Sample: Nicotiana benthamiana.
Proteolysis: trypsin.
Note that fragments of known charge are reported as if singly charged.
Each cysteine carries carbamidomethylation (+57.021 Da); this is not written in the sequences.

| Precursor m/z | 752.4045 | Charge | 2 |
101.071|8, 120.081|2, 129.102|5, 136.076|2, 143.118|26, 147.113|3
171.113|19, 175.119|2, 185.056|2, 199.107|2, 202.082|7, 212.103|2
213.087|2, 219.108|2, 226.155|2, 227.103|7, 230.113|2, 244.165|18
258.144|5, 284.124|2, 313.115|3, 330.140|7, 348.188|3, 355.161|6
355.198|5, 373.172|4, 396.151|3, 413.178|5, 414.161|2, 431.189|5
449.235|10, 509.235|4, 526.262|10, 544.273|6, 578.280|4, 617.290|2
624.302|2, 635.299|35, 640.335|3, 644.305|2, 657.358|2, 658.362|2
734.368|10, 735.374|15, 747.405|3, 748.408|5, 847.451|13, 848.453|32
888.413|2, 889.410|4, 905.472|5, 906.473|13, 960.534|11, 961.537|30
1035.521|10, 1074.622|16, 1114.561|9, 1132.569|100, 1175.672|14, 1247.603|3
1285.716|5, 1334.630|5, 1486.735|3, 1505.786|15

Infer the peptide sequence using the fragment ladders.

The precursor sits at m/z 752.4045 with charge 2+, so the neutral mass is 1502.794 Da.

The y ladder begins at 19.018 (water plus a proton) and is read from the C-terminus:
y1 147.113: +128.095 = K
y ion 348.188: +201.075 = tentatively N + S, order unknown
y ion 449.235: +101.047 = T
y ion 578.280: +129.045 = E
y ion 635.299: +57.019 = G
y ion 734.368: +99.069 = V
y ion 847.451: +113.083 = L/I
y ion 960.534: +113.083 = L/I
From the last y ion to the intact peptide (MH+): 543.27 = a gap, not read here

b ions: N-terminus first, starting mass one proton (1.007):
b2 202.082: +201.075 = tentatively N + S, order unknown
b3 330.140: +128.058 = Q
b4 431.189: +101.049 = T
b5 544.273: +113.084 = L/I
b6 657.358: +113.085 = L/I

The steps fix {201.075}QTLLLVGET{201.075}K, where a mass stands for residues that they leave open. Each L may be isoleucine.

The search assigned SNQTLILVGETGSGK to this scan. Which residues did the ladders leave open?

Gap 201.075 -> SN (201.075)
Gap 201.075 -> GSG (201.075)
Its calculated mass is 1502.794 Da, and the precursor gives 1502.794.

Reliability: 0.99
Ion assignments:
y7	635.299
y9	847.451
y10	960.534
b5-H2O	526.262
y5	449.235
y8	734.368
imm Q	101.071
b2	202.082
b3	330.140
b5	544.273
b4	431.189
b4-H2O	413.178
y1-H2O	129.102
y6	578.280
y4	348.188
y1	147.113
b6-NH3	640.335
b3-NH3	313.115
b6	657.358
b4-NH3	414.161
b2-NH3	185.056
y7-H2O	617.290